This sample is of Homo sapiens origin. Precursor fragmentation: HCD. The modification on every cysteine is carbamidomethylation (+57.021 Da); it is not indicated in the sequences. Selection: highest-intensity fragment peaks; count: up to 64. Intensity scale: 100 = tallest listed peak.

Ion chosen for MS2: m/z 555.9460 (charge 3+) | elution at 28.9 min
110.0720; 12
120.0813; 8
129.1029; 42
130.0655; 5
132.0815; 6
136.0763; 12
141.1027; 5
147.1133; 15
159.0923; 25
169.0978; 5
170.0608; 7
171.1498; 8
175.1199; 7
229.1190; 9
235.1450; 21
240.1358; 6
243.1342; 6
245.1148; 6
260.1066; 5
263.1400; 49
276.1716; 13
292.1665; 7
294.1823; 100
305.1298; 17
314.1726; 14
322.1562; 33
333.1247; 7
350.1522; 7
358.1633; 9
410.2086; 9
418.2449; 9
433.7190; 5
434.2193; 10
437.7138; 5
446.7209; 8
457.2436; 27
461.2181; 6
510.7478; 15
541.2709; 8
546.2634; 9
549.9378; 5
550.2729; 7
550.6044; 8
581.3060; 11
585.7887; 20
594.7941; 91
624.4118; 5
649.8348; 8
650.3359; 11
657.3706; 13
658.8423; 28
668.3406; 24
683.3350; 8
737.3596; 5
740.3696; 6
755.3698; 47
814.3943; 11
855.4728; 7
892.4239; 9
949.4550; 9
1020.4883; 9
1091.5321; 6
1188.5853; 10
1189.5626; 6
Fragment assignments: imm H = 110.0720, imm Y = 136.0763, internal PA-CO = 141.1027, imm W = 159.0923, internal PA = 169.0978, y1 = 175.1199, internal PAA = 240.1358, internal YK = 292.1665, a2 = 322.1562, b2 = 350.1522, y4 = 418.2449, internal PAAGH = 434.2193, y8-H2O^2+ = 437.7138, y8^2+ = 446.7209, b3-NH3 = 461.2181, y10^2+ = 510.7478, y11^2+ = 546.2634, p-H2O^3+ = 549.9378, p-NH3^3+ = 550.2729, p-NH3^3+ isotope = 550.6044, y5 = 581.3060, y12-H2O^2+ = 585.7887, y12^2+ = 594.7941, y13-H2O^2+ = 649.8348, y6-H2O = 650.3359, y13^2+ = 658.8423, y6 = 668.3406, y7-H2O = 737.3596, y14^2+ = 740.3696, y7 = 755.3698, y8 = 892.4239, y9 = 949.4550, y10 = 1020.4883, y11 = 1091.5321, y12 = 1188.5853
Assignment: WYKPAAGHSSYSVGR - 0.99
Elemental formula: C76H108N22O21; Theoretical neutral mass: 1664.8059 Da; Precursor mass error: +6.1 ppm; Cleavages seen: 12 of 14; Neutral mass: 1664.816 Da; Residues the ladder does not order: S12-G14